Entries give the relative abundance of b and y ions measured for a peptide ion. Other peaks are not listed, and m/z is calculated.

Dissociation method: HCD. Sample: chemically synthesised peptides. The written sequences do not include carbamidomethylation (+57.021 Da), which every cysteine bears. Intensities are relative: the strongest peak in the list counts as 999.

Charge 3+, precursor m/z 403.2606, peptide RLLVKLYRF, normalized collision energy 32
166.086	30	y(1)
270.192	200	b(2)
299.671	10	y(4)(2+)
322.187	50	y(2)
362.266	70	b(6)(2+)
363.719	40	y(5)(2+)
383.277	689	b(3)
482.345	470	b(4)
485.251	589	y(3)
598.335	999	y(4)
610.440	240	b(5)
726.430	330	y(5)
825.498	20	y(6)

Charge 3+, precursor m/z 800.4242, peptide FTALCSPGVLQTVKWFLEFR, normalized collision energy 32
175.119	70	y(1)
249.123	170	b(2)
320.160	180	b(3)
322.187	190	y(2)
433.245	60	b(4)
451.230	50	y(3)
564.314	70	y(4)
613.340	10	y(9)(2+)
677.369	50	y(10)(2+)
711.382	130	y(5)
733.911	120	y(11)(2+)
783.446	50	y(12)(2+)
811.956	70	y(13)(2+)
860.483	999	y(14)(2+)
897.462	260	y(6)
903.999	490	y(15)(2+)
975.021	40	b(17)(2+)
984.014	480	y(16)(2+)
1025.557	220	y(7)
1040.556	150	y(17)(2+)
1076.075	130	y(18)(2+)
1124.625	100	y(8)
1126.598	40	y(19)(2+)
1225.673	180	y(9)
1353.731	150	y(10)
1466.815	130	y(11)
1719.958	30	y(14)

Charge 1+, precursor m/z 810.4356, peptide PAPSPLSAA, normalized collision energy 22
266.150	10	b(3)
353.182	90	b(4)
450.235	20	b(5)
458.261	410	y(5)
545.293	30	y(6)
563.319	140	b(6)
642.346	999	y(7)
650.351	140	b(7)
713.383	80	y(8)
721.388	280	b(8)

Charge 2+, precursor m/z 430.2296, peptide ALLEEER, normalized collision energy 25
175.119	30	y(1)
185.128	280	b(2)
298.213	30	b(3)
304.162	60	y(2)
338.169	140	y(5)(2+)
394.711	30	y(6)(2+)
433.204	150	y(3)
562.247	430	y(4)
675.331	999	y(5)
788.415	30	y(6)

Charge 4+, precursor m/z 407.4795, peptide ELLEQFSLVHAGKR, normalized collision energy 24
175.119	40	y(1)
216.140	20	y(4)(2+)
243.134	170	b(2)
260.833	20	y(7)(3+)
284.669	150	y(5)(2+)
289.843	50	y(8)(3+)
334.204	220	y(6)(2+)
338.866	70	y(9)(3+)
356.218	40	b(3)
360.235	30	y(3)
381.552	30	y(10)(3+)
390.746	340	y(7)(2+)
424.567	20	y(11)(3+)
431.272	80	y(4)
434.262	999	y(8)(2+)
462.261	110	y(12)(3+)
485.261	50	b(4)
507.796	470	y(9)(2+)
568.331	90	y(5)
571.825	90	y(10)(2+)
613.319	70	b(5)
636.346	30	y(11)(2+)
667.400	30	y(6)